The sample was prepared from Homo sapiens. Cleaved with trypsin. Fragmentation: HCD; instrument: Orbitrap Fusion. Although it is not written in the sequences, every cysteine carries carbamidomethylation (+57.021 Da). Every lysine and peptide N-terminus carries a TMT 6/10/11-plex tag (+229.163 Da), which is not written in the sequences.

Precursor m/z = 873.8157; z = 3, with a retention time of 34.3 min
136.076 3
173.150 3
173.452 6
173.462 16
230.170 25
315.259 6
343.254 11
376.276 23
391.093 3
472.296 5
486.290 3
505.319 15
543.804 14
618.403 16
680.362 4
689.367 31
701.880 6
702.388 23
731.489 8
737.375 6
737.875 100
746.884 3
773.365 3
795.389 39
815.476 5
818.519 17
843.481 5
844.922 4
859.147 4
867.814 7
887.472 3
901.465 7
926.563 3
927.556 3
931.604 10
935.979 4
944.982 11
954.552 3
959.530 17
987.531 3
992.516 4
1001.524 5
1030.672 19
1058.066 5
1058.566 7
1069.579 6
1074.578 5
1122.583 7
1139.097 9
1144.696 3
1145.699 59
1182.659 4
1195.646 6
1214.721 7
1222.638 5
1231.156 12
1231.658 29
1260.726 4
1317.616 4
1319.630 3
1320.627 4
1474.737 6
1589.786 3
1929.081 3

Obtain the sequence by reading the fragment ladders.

The precursor has m/z 873.8157 and charge 3+, which gives a neutral mass of 2618.425 Da.

From a start of water plus a proton (19.018), the y ions read from the C-terminal end:
y1 376.276: +357.258 = K(+229.16)
y2 505.319: +129.043 = E
y3 618.403: +113.084 = L/I
y4 731.489: +113.086 = L/I
y5 818.519: +87.030 = S
y6 931.604: +113.085 = L/I
y7 1030.672: +99.068 = V
y8 1145.699: +115.027 = D
y9 1260.726: +115.027 = perhaps D
Last y ion to MH+: 1358.71 = an open gap

b ladder, starting at 1.007 for a proton, read from the N-terminus:
b1 343.254: +342.247 = L/I with the terminal +229.16
b2 472.296: +129.042 = E
b4 702.388: +230.092 = tentatively E + T, or M + V, order unknown
b5 815.476: +113.088 = L/I
b? 1474.737: +659.261 = an open gap

Between the cleavages of b 815.476 and y 1260.726, by the precursor mass: 544.24 = an open gap

What the steps support is LE<gap 230.092>L<gap 544.24><gap 115.027>DVLSLLEK; they leave the rest open. Any L could be I.

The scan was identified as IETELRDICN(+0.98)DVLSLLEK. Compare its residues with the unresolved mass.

230.092: TE, 230.090 by calculation
544.24: RDIC(+57.02), 544.243 by calculation
115.027: N(+0.98), 115.027 by calculation
Peptide mass: 2618.424 Da (calculated).

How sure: secure, 99%
Ions assigned:
y1 376.276
y2 505.319
y3 618.403
y4 731.489
y5 818.519
y6 931.604
y7 1030.672
y8 1145.699
y9 1260.726
y14++ 959.530
y16++ 1074.578
y17++ 1139.097
b1 343.254
b2 472.296
b4 702.388
b5 815.476
b6++ 486.290
b7++ 543.804
b9++ 680.362
b10 1474.737
b10++ 737.875
b11++ 795.389
b12++ 844.922
b13++ 901.465
b14++ 944.982
b15++ 1001.524
b16++ 1058.066
b17++ 1122.583
y10-H2O++ 701.880
b6-NH3 954.552
b7-NH3 1069.579
b8-NH3 1182.659
b14-H2O++ 935.979
b15-H2O++ 992.516
a1 315.259
parent-H2O+++ 867.814
CN(+0.98)D internal 391.093
whole tag 230.170
b16++ isotope 1058.566